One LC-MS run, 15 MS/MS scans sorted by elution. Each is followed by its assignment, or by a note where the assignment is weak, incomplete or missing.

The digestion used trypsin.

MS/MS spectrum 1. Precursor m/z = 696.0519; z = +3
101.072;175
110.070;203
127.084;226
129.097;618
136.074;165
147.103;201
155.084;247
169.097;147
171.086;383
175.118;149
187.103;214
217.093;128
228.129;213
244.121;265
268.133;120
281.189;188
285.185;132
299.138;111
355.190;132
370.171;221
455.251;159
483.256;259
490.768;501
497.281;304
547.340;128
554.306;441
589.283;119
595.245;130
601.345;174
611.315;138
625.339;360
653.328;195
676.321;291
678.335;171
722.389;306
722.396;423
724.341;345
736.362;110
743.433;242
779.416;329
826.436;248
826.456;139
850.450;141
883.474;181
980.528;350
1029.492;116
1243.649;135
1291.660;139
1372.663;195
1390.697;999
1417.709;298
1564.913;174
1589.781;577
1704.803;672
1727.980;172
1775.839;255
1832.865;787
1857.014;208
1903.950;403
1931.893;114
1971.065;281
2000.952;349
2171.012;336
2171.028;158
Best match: INEYVQQQKPIPEELKK as its M+2 isotope
Confidence: weak, 40%
Neutral mass: 2085.134 Da (M+2 peak)
Fragment assignments: 743.433 (y6), 1564.913 (y13), 1727.980 (y14), 1857.014 (y15), 1971.065 (y16), 101.072 (Imm-Q), 136.074 (Imm-Y)

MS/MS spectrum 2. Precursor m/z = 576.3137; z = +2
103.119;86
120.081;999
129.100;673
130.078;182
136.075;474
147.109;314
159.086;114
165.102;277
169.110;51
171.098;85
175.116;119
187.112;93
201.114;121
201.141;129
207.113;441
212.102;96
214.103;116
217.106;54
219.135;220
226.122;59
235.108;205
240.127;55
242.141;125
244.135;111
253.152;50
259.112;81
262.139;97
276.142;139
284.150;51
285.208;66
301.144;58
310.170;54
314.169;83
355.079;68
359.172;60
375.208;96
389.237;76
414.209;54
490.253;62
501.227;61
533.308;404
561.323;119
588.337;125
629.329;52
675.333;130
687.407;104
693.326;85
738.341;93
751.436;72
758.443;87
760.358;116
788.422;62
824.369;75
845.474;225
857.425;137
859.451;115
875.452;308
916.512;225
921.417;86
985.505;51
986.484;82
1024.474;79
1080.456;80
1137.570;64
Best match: AYASAVAQLEK as its M+1 isotope
Confidence: strong, 95%
Bond coverage: 6 of 10
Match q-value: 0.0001
Neutral mass: 1150.613 Da (M+1 peak)
Order not fixed by the main ion series: A1-Y2, A7-Q8, L9-K11
Fragment assignments: 389.237 (y3), 588.337 (y5), 687.407 (y6), 758.443 (y7), 845.474 (y8), 916.512 (y9), 235.108 (b2), 207.113 (a2), 136.075 (Imm-Y)

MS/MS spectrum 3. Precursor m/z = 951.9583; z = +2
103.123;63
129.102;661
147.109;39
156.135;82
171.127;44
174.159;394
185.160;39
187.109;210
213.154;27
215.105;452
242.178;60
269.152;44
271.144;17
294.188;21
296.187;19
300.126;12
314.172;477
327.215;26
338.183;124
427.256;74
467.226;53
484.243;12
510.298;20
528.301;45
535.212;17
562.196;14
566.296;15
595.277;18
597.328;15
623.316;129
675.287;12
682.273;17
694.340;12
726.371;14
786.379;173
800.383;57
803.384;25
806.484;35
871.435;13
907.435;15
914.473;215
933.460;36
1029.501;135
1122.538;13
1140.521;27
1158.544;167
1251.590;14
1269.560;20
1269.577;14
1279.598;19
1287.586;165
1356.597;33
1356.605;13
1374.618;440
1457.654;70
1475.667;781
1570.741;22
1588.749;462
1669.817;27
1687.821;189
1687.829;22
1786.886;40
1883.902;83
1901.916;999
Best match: DVVITSEEDKYGVEYR as its M+1 isotope
Confidence: very strong, 99%
Bond coverage: 14 of 15
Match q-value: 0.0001
Neutral mass: 1901.902 Da (M+1 peak)
Order not fixed by the main ion series: Y15-R16
Fragment assignments: 338.183 (y2), 467.226 (y3), 566.296 (y4), 623.316 (y5), 786.379 (y6), 914.473 (y7), 1029.501 (y8), 1158.544 (y9), 1287.586 (y10), 1374.618 (y11), 1475.667 (y12), 1588.749 (y13), 1687.821 (y14), 1786.886 (y15), 215.105 (b2), 314.172 (b3), 427.256 (b4), 528.301 (b5), 1279.598 (b11), 1269.577 (y10-H2O), 1356.605 (y11-H2O), 1457.654 (y12-H2O), 1570.741 (y13-H2O), 1669.817 (y14-H2O), 510.298 (b5-H2O), 597.328 (b6-H2O), 726.371 (b7-H2O), 187.109 (a2), 1901.916 (precursor)

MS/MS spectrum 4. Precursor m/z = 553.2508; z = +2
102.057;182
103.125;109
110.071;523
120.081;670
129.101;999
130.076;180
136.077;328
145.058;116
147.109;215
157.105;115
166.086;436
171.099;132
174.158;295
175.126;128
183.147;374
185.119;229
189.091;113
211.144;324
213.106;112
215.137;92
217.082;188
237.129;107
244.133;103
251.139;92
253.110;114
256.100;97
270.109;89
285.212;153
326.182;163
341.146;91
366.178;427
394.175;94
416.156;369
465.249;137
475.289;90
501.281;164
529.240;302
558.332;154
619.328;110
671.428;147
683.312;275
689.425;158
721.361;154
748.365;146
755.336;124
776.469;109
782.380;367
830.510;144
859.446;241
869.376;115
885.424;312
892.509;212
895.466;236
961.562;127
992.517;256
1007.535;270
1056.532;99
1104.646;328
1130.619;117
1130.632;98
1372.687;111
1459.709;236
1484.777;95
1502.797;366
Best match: YDHLPENAF
Confidence: moderate, 80%
Neutral mass: 1104.487 Da
Fragment assignments: 166.086 (y1), 416.156 (b3), 529.240 (b4), 755.336 (b6), 869.376 (b7), 341.146 (internal PEN), 366.178 (internal DHL), 110.071 (Imm-H), 120.081 (Imm-F), 136.077 (Imm-Y)

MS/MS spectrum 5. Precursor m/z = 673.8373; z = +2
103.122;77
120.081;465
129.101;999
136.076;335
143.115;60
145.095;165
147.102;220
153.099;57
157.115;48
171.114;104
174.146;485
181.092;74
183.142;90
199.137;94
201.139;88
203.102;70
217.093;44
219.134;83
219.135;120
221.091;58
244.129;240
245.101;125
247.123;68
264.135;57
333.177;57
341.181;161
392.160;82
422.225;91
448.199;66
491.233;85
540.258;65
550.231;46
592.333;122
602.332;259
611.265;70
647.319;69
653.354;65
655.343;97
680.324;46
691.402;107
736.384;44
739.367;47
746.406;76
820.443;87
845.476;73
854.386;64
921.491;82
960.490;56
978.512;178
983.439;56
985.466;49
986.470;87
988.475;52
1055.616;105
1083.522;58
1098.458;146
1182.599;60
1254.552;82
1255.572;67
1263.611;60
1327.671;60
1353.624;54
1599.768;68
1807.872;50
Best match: YGFGTEVGISTSK as its M+1 isotope
Confidence: very strong, 99%
Bond coverage: 8 of 12
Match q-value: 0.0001
Neutral mass: 1345.660 Da (M+1 peak)
Order not fixed by the main ion series: G8-I9, S10-K13
Fragment assignments: 422.225 (y4), 592.333 (y6), 691.402 (y7), 820.443 (y8), 921.491 (y9), 978.512 (y10), 1182.599 (y12), 221.091 (b2), 129.101 (y1-H2O), 960.490 (y10-H2O), 120.081 (Imm-F), 136.076 (Imm-Y)

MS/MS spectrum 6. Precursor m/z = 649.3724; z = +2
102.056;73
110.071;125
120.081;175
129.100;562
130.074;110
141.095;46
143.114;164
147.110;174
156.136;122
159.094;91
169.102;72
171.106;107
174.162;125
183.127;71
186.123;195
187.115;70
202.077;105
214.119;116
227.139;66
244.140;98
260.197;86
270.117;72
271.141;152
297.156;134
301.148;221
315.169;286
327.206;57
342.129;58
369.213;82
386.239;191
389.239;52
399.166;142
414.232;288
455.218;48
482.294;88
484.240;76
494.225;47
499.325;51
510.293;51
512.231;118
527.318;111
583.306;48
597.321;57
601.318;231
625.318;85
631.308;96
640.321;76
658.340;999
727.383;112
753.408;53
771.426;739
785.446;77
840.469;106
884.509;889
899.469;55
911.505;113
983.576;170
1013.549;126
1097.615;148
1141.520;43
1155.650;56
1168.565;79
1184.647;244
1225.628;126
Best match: ISNVLLGPDELK
Confidence: very strong, 99%
Bond coverage: 10 of 11
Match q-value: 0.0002
Neutral mass: 1296.730 Da
Cleavage: one end was not made by the enzyme
Order not fixed by the main ion series: P8-D9
Fragment assignments: 147.110 (y1), 260.197 (y2), 389.239 (y3), 601.318 (y5), 658.340 (y6), 771.426 (y7), 884.509 (y8), 983.576 (y9), 1097.615 (y10), 1184.647 (y11), 315.169 (b3), 414.232 (b4), 527.318 (b5), 583.306 (y5-H2O), 640.321 (y6-H2O), 753.408 (y7-H2O), 297.156 (b3-H2O), 510.293 (b5-NH3), 386.239 (a4), 499.325 (a5), 186.123 (internal NV-CO), 214.119 (internal NV), 301.148 (internal SNV), 342.129 (internal PDE), 102.056 (Imm-E)

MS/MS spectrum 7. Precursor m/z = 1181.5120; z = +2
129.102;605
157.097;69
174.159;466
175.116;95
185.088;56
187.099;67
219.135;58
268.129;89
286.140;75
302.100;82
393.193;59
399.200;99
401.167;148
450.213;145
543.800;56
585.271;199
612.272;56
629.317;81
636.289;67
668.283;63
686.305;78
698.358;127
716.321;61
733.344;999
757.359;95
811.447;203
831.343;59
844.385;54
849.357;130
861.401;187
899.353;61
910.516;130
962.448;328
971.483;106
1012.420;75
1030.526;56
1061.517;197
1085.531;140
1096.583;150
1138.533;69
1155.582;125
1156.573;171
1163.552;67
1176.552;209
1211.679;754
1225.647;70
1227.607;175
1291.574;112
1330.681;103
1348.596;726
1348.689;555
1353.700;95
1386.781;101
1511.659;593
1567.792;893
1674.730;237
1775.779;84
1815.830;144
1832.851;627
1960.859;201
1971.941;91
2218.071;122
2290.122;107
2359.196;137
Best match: VGEDPSTYYGDDVTQPWGSMR as its M+2 isotope
Confidence: very strong, 99%
Bond coverage: 17 of 20
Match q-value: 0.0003
Neutral mass: 2361.009 Da (M+2 peak)
Order not fixed by the main ion series: V1-G2, P5-S6, S19-M20
Fragment assignments: 175.116 (y1), 393.193 (y3), 450.213 (y4), 636.289 (y5), 733.344 (y6), 861.401 (y7), 962.448 (y8), 1061.517 (y9), 1176.552 (y10), 1291.574 (y11), 1348.596 (y12), 1511.659 (y13), 1674.730 (y14), 1775.779 (y15), 157.097 (b2), 286.140 (b3), 401.167 (b4), 686.305 (b7), 849.357 (b8), 1012.420 (b9), 716.321 (y6-NH3), 844.385 (y7-NH3), 268.129 (b3-H2O), 668.283 (b7-H2O), 831.343 (b8-H2O), 129.102 (a2), 302.100 (internal GED)

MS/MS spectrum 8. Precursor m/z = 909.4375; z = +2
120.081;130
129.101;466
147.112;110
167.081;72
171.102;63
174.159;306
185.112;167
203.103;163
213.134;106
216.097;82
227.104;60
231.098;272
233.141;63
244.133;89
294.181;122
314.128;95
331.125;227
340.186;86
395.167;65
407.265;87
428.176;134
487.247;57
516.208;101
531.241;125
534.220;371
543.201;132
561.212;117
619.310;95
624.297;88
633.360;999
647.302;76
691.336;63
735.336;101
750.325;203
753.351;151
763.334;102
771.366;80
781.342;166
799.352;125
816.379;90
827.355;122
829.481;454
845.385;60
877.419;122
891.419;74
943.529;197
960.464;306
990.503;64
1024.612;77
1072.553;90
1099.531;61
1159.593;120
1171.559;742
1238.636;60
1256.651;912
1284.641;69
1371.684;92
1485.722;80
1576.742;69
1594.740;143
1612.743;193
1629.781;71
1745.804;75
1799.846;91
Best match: TETNDPSENPVPELFK as its M+1 isotope
Confidence: very strong, 99%
Bond coverage: 11 of 15
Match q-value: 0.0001
Neutral mass: 1816.860 Da (M+1 peak)
Order not fixed by the main ion series: T1-E2, S7-E8, P10-V11, P12-E13
Fragment assignments: 147.112 (y1), 294.181 (y2), 407.265 (y3), 633.360 (y5), 829.481 (y7), 943.529 (y8), 1159.593 (y10), 1256.651 (y11), 1371.684 (y12), 1485.722 (y13), 231.098 (b2), 561.212 (b5), 129.101 (y1-H2O), 1238.636 (y11-H2O), 428.176 (b4-H2O), 543.201 (b5-H2O), 203.103 (a2), 216.097 (internal TN), 227.104 (internal PE), 331.125 (internal TND), 340.186 (internal PEL), 624.297 (internal PSENPV), 120.081 (Imm-F)

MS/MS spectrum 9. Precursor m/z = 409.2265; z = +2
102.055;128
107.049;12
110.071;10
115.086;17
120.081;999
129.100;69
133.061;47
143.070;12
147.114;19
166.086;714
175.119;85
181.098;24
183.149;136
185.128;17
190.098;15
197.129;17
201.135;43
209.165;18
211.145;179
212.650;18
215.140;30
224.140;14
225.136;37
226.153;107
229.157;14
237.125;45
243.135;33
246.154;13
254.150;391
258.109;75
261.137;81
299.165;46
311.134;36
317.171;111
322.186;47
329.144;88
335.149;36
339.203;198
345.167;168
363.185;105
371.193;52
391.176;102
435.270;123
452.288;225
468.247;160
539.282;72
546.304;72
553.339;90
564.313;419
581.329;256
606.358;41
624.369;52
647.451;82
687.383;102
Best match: LPIQEAF
Confidence: strong, 85%
Bond coverage: 4 of 6
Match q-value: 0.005
Neutral mass: 816.438 Da
Cleavage: one end was not made by the enzyme
Order not fixed by the main ion series: L1-P2, I3-Q4
Fragment assignments: 166.086 (y1), 237.125 (y2), 211.145 (b2), 452.288 (b4), 581.329 (b5), 183.149 (a2), 553.339 (a5), 258.109 (internal QE), 311.134 (internal QEA-H2O), 329.144 (internal QEA), 339.203 (internal PIQ), 371.193 (internal IQE), 468.247 (internal PIQE), 539.282 (internal PIQEA), 102.055 (Imm-E), 120.081 (Imm-F)

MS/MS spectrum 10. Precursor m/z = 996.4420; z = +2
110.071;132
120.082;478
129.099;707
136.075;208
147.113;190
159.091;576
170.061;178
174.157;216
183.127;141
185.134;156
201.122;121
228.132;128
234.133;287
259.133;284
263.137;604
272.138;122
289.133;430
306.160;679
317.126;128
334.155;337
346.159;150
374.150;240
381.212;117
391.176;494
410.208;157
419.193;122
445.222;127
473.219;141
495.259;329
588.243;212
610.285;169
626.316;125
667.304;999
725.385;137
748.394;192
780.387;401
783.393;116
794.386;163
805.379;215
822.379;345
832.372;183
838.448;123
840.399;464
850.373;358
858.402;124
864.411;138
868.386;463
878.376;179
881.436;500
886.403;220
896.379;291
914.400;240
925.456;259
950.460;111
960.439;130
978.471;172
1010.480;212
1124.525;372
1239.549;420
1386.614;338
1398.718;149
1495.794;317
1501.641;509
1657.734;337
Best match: WFGVDFDNETIGDNFSK as its M+1 isotope
Confidence: very strong, 99%
Bond coverage: 14 of 16
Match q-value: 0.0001
Neutral mass: 1990.869 Da (M+1 peak)
Order not fixed by the main ion series: W1-F2, F15-S16
Fragment assignments: 147.113 (y1), 381.212 (y3), 495.259 (y4), 610.285 (y5), 667.304 (y6), 780.387 (y7), 881.436 (y8), 1010.480 (y9), 1124.525 (y10), 1239.549 (y11), 1386.614 (y12), 1501.641 (y13), 1657.734 (y15), 334.155 (b2), 391.176 (b3), 864.411 (y8-NH3), 306.160 (a2), 419.193 (internal FGVD), 120.082 (Imm-F), 159.091 (Imm-W)

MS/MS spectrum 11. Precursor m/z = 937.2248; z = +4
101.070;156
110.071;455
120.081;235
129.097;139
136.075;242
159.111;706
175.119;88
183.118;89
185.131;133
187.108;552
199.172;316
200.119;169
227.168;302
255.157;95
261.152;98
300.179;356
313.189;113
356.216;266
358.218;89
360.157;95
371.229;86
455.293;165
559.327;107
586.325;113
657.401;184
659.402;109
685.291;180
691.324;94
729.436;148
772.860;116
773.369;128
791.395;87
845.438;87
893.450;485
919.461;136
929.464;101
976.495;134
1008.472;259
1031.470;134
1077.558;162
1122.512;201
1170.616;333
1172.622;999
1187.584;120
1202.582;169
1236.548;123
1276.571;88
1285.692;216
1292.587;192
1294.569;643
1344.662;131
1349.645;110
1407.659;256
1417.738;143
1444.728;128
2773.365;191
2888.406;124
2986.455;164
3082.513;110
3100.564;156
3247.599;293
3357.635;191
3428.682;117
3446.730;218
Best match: SVLAQFLVDAGIRPVSIASYNHLGN[Deamidated]NDGYNLSSPR
Confidence: moderate, 80%
Neutral mass: 3744.870 Da
Fragment assignments: 175.119 (y1), 559.327 (y5), 893.450 (y8), 1008.472 (y9), 1122.512 (y10), 1294.569 (y12), 1407.659 (y13), 772.860 (y14 2+), 2773.365 (y26), 2888.406 (y27), 1444.728 (y27 2+), 3100.564 (y29), 3247.599 (y30), 3446.730 (y32), 187.108 (b2), 371.229 (b4), 1276.571 (y12-H2O), 3082.513 (y29-H2O), 3357.635 (y31-H2O), 3428.682 (y32-H2O), 159.111 (a2), 185.131 (internal LA), 313.189 (internal LAQ), 101.070 (Imm-Q), 110.071 (Imm-H), 120.081 (Imm-F), 136.075 (Imm-Y)

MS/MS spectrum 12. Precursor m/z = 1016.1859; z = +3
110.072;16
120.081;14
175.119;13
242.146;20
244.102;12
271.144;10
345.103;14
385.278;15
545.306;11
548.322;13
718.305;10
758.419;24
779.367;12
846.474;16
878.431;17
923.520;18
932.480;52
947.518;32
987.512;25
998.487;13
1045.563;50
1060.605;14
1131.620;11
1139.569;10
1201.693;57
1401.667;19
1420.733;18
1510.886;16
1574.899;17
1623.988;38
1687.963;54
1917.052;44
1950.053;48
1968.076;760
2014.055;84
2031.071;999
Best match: LQLASTDYGNFLSNVSSDALTTTVIQER as its M+3 isotope
Confidence: strong, 85%
Bond coverage: 8 of 27
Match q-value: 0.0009
Neutral mass: 3045.536 Da (M+3 peak)
Order not fixed by the main ion series: L1-Q2, L3-V15, S16-D18, T22-V24, I25-E27
Fragment assignments: 175.119 (y1), 545.306 (y4), 846.474 (y7), 947.518 (y8), 1060.605 (y9), 1131.620 (y10), 1420.733 (y13), 242.146 (b2), 120.081 (Imm-F)

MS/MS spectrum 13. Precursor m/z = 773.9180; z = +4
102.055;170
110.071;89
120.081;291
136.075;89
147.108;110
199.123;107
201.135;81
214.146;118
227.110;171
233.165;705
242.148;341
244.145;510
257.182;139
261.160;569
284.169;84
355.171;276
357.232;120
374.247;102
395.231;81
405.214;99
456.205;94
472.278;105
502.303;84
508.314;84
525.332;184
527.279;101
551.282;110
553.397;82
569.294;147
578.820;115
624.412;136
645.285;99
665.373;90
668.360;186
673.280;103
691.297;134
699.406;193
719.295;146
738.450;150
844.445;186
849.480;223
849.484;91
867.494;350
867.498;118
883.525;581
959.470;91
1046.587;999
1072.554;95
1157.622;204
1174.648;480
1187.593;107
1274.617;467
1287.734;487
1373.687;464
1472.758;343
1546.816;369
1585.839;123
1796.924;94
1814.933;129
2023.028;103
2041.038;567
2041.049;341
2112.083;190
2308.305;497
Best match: QIVALVNELAPEQTLVVSDLDYHLFHK as its M+1 isotope
Confidence: very strong, 98%
Bond coverage: 17 of 26
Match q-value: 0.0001
Neutral mass: 3091.643 Da (M+1 peak)
Order not fixed by the main ion series: Q1-I2, V3-L5, P11-E12, Q13-T14, Y22-F25, H26-K27
Fragment assignments: 284.169 (y2), 844.445 (y6), 959.470 (y7), 1072.554 (y8), 1187.593 (y9), 1274.617 (y10), 1373.687 (y11), 1472.758 (y12), 1585.839 (y13), 1814.933 (y15), 2041.038 (y17), 2112.083 (y18), 242.148 (b2), 525.332 (b5), 624.412 (b6), 738.450 (b7), 867.494 (b8), 1796.924 (y15-H2O), 2023.028 (y17-H2O), 395.231 (b4-NH3), 508.314 (b5-NH3), 849.484 (b8-H2O), 569.294 (internal PEQTL), 668.360 (internal PEQTLV), 102.055 (Imm-E), 110.071 (Imm-H), 120.081 (Imm-F), 136.075 (Imm-Y)

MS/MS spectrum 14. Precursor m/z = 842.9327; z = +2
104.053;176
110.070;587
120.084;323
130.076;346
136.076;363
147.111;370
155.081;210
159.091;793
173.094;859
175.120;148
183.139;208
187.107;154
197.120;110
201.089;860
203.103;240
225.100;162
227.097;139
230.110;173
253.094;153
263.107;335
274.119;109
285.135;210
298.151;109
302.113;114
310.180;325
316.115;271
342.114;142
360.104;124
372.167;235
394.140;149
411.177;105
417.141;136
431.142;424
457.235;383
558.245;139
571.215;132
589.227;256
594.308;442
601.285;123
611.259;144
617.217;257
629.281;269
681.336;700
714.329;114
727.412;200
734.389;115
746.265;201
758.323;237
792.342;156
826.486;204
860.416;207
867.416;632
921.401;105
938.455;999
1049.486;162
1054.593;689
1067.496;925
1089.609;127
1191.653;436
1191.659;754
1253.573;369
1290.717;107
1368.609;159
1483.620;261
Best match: FDMVHDLVLYLYR as its M+1 isotope
Confidence: strong, 90%
Bond coverage: 7 of 12
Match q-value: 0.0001
Neutral mass: 1683.851 Da (M+1 peak)
Order not fixed by the main ion series: F1-D2, D6-L7, L9-Y12
Fragment assignments: 175.120 (y1), 727.412 (y5), 826.486 (y6), 1054.593 (y8), 1191.653 (y9), 1290.717 (y10), 263.107 (b2), 394.140 (b3), 104.053 (Imm-M), 110.070 (Imm-H), 136.076 (Imm-Y)

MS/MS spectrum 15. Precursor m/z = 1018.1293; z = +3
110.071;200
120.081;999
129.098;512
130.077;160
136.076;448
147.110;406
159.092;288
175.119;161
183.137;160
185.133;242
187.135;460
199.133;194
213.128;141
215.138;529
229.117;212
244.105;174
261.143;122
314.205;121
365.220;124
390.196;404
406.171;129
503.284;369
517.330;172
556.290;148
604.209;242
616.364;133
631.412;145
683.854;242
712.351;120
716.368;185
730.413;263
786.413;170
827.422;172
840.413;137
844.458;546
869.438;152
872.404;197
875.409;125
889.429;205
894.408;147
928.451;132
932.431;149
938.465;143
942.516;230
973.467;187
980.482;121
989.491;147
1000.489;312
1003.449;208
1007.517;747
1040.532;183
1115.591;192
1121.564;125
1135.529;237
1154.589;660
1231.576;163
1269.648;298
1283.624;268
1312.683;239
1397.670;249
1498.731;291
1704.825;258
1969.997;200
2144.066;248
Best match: NSGFEGPWGAASNMFTNEFYNNLLNEK as its M+1 isotope
Confidence: strong, 85%
Bond coverage: 12 of 26
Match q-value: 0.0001
Neutral mass: 3051.366 Da (M+1 peak)
Order not fixed by the main ion series: N1-F4, E5-F15, N25-E26
Fragment assignments: 147.110 (y1), 390.196 (y3), 503.284 (y4), 616.364 (y5), 730.413 (y6), 844.458 (y7), 1007.517 (y8), 1154.589 (y9), 1283.624 (y10), 1397.670 (y11), 1498.731 (y12), 406.171 (b4), 827.422 (y7-NH3), 989.491 (y8-H2O), 120.081 (Imm-F), 136.076 (Imm-Y), 159.092 (Imm-W)